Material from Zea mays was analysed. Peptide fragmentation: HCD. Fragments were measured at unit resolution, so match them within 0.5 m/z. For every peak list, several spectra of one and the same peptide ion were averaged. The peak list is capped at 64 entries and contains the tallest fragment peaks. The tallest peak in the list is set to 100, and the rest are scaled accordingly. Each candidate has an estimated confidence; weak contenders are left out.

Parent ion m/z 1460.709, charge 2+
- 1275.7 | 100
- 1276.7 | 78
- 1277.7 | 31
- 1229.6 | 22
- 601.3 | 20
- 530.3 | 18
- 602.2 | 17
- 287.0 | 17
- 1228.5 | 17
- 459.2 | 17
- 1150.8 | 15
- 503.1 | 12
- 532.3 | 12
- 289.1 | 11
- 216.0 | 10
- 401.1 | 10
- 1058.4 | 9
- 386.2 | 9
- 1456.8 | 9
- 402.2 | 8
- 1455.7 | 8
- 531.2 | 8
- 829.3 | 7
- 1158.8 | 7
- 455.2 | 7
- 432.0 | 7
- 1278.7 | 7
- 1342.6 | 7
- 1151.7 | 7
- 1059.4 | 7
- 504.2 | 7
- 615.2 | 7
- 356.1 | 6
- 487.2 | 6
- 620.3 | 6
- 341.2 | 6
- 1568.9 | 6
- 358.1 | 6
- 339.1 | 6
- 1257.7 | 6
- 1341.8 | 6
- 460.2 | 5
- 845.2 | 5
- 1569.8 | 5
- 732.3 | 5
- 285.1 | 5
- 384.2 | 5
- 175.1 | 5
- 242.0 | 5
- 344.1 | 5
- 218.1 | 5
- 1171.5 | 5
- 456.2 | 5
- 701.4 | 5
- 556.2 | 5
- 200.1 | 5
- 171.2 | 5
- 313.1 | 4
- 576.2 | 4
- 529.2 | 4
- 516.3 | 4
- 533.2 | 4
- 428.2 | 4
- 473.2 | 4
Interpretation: SGAAVSM[Oxidation]PGMMDTVLN[Deamidated]LGLNDEVAAGLAAK, probability 85%; SGAAVSM[Oxidation]PGMMDTVLNLGLN[Deamidated]DEVAAGLAAK, probability 15%
Too few site-determining ions to place the modification firmly.
Monoisotopic mass: 2919.4028 Da; Protein: Pyruvate, phosphate dikinase 1, chloroplastic (PPDK1, P11155)
Marked peaks for the leading candidate:
- 1275.7 | 100 (?)
- 1276.7 | 78 (?)
- 1277.7 | 31 (?)
- 1229.6 | 22 (?)
- 601.3 | 20 (y7)
- 530.3 | 18 (y6)
- 602.2 | 17 (?)
- 287.0 | 17 (b4)
- 1228.5 | 17 (y13)
- 459.2 | 17 (y5)
- 1150.8 | 15 (y23^2)
- 503.1 | 12 (?)
- 532.3 | 12 (?)
- 289.1 | 11 (y3)
- 216.0 | 10 (b3)
- 401.1 | 10 (?)
- 1058.4 | 9 (y11)
- 386.2 | 9 (b5)
- 1456.8 | 9 (y15)
- 402.2 | 8 (y4)
- 1455.7 | 8 (?)
- 531.2 | 8 (y6 iso1)
- 829.3 | 7 (y9)
- 1158.8 | 7 (?)
- 455.2 | 7 (b6-H2O)
- 432.0 | 7 (?)
- 1278.7 | 7 (?)
- 1342.6 | 7 (?)
- 1151.7 | 7 (?)
- 1059.4 | 7 (y11 iso1)
- 504.2 | 7 (?)
- 615.2 | 7 (?)
- 356.1 | 6 (?)
- 487.2 | 6 (?)
- 620.3 | 6 (b7)
- 341.2 | 6 (?)
- 1568.9 | 6 (?)
- 358.1 | 6 (a5)
- 339.1 | 6 (?)
- 1257.7 | 6 (?)
- 1341.8 | 6 (y14)
- 460.2 | 5 (y5 iso1)
- 845.2 | 5 (?)
- 1569.8 | 5 (?)
- 732.3 | 5 (?)
- 285.1 | 5 (?)
- 384.2 | 5 (y4-H2O)
- 175.1 | 5 (?)
- 242.0 | 5 (?)
- 344.1 | 5 (?)
- 218.1 | 5 (y2)
- 1171.5 | 5 (y12)
- 456.2 | 5 (?)
- 701.4 | 5 (?)
- 556.2 | 5 (?)
- 200.1 | 5 (y2-H2O)
- 171.2 | 5 (?)
- 313.1 | 4 (?)
- 576.2 | 4 (?)
- 529.2 | 4 (?)
- 516.3 | 4 (?)
- 533.2 | 4 (?)
- 428.2 | 4 (?)
- 473.2 | 4 (b6)